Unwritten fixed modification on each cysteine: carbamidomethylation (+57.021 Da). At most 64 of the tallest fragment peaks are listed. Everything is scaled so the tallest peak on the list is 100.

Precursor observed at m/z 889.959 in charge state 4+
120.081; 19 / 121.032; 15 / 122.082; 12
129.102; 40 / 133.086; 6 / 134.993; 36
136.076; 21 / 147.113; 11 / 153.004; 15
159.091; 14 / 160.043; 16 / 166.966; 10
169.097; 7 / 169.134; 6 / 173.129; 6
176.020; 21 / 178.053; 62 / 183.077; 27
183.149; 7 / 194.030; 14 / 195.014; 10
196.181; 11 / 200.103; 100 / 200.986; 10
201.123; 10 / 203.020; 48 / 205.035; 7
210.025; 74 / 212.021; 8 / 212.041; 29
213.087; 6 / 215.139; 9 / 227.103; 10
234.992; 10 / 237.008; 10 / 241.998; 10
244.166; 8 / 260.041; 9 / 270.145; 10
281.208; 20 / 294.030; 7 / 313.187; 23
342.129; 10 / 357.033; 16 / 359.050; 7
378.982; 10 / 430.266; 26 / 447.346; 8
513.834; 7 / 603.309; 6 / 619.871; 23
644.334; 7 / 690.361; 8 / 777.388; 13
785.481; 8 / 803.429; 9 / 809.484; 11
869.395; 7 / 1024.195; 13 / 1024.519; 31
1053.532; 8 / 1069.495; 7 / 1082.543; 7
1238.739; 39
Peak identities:
- 147.11: y_1+
- 430.27: y_4+
- 785.48: y_7+
- 513.83: y_9++
- 1238.74: y_11+
- 619.87: y_11++
- 1024.20: y_27+++
- 200.10: b_2+
- 313.19: b_3+
- 129.10: y_1-H2O+
- 183.08: b_2-NH3+
- 342.13: internal-PED
- 120.08: immonium F
Best candidate: AQLSSPEDQEDQDDIKVSSFVPDLKELLPSVK
Confidence: 0.90
Modified residues: none
Formula: C155H250N38O57
Calculated monoisotopic mass: 3555.7832 Da
Cleavages seen: 8 of 31
Observed mass: 3555.807 Da
Order taken from the database: A1-Q2, P6-V21, P22-D23, L24-K25, E26-L28, P29-V31

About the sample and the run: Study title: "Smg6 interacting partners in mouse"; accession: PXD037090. Species of origin: Mus musculus. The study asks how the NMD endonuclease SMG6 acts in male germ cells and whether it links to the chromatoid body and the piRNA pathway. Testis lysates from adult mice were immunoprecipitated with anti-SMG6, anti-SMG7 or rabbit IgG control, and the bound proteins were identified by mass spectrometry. Sample details: material: testis lysate; treatment: immunoprecipitation with anti-SMG6. The proteins underwent trypsin digestion. Spectra were acquired by HCD fragmentation; the instrument was LTQ Orbitrap Elite.